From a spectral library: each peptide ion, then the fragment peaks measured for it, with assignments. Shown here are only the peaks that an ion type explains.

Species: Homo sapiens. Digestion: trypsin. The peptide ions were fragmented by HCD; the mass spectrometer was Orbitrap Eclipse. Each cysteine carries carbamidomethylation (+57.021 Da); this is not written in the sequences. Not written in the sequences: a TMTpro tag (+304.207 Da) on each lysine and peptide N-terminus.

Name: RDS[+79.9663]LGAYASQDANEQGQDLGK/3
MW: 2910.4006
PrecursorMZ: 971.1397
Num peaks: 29
244.092 10 int(QD)
288.674 10 b2^2+
305.214 12 cleaved tag
323.185 22 b3-H3PO4^2+
379.727 15 b4-H3PO4^2+
408.238 12 b5-H3PO4^2+
443.756 13 b6-H3PO4^2+
451.319 33 y1
457.226 14 b5^2+
461.315 10 b1
492.745 17 b6^2+
508.341 100 y2
525.288 15 b7-H3PO4^2+
560.806 11 b8-H3PO4^2+
574.276 15 b7^2+
576.342 28 b2
609.794 12 b8^2+
621.425 56 y3
645.363 28 b3-H3PO4
725.865 49 b11-H3PO4^2+
736.451 40 y4
758.447 13 b4-H3PO4
761.384 12 b12-H3PO4^2+
774.853 21 b11^2+
818.404 16 b13-H3PO4^2+
886.503 12 b6-H3PO4
921.531 43 y6
1032.558 14 y7-NH3
1450.722 19 b11-H3PO4
How sure: 0.99

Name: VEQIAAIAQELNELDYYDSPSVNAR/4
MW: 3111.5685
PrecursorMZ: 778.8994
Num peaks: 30
136.075 44 imm(Y)
175.118 8 y1
200.102 8 int(AQ)
244.092 10 int(NE)
251.102 8 int(DY-CO)
258.108 11 int(EQ)
279.097 6 int(DY)
322.179 9 y6^2+
329.145 10 int(AQE)
339.165 6 int(ELN-H2O)
357.176 11 int(ELN)
360.198 9 y3
404.282 21 b1
459.269 6 y4
515.316 9 b2-H2O
533.325 24 b2
546.299 14 y5
643.351 50 y6
661.383 100 b3
730.383 68 y7
774.467 27 b4
845.409 48 y8
845.504 33 b5
916.541 64 b6
1008.472 27 y9
1029.624 23 b7
1100.661 11 b8
1171.535 18 y10
1286.562 20 y11
1399.646 7 y12
How sure: 0.99

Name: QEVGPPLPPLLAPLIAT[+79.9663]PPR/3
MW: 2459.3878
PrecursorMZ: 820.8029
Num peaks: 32
175.118 18 y1
183.149 21 int(PL-CO)
195.112 10 int(PP)
211.144 18 int(PL)
305.214 10 cleaved tag
308.196 39 int(PPL)
324.227 14 int(PLL)
369.224 100 y3
421.280 29 int(LPPL)
433.273 22 b1
492.317 23 int(PPLLA)
523.297 10 y5-H3PO4
534.321 11 a2
562.316 41 b2
633.388 10 a3
643.373 19 b3-H2O
661.383 40 b3
669.418 21 y13-H3PO4^2+
669.919 27 y13-H3PO4^2+ M+1
700.394 18 b4-H2O
718.405 77 b4
815.457 13 b5
846.517 50 y8-H3PO4
917.554 16 y9-H3PO4
944.494 12 y8
997.598 23 a7
1025.593 48 b7
1030.637 11 y10-H3PO4
1240.772 10 y12-H3PO4
1241.776 13 y12-H3PO4 M+1
1337.828 12 y13-H3PO4
1338.829 15 y13-H3PO4 M+1
How sure: 0.99

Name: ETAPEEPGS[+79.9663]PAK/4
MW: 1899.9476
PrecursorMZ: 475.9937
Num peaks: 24
199.107 28 int(PE-CO)
209.092 8 int(PE-H2O)
227.102 41 int(PE)
305.214 24 cleaved tag
310.208 19 y3^2+
322.079 5 int(PGS[+79.9663])
344.719 35 y4-H3PO4^2+
356.144 31 int(PEE)
373.229 10 y5-H3PO4^2+
406.262 14 a1
421.756 6 y6-H3PO4^2+
434.256 69 b1
451.319 100 y1
507.309 14 a2
517.293 55 b2-H2O
522.356 61 y2
535.304 86 b2
578.346 14 a3
588.330 8 b3-H2O
606.341 40 b3
619.409 10 y3
688.430 13 y4-H3PO4
745.451 9 y5-H3PO4
842.502 10 y6-H3PO4
How sure: 0.99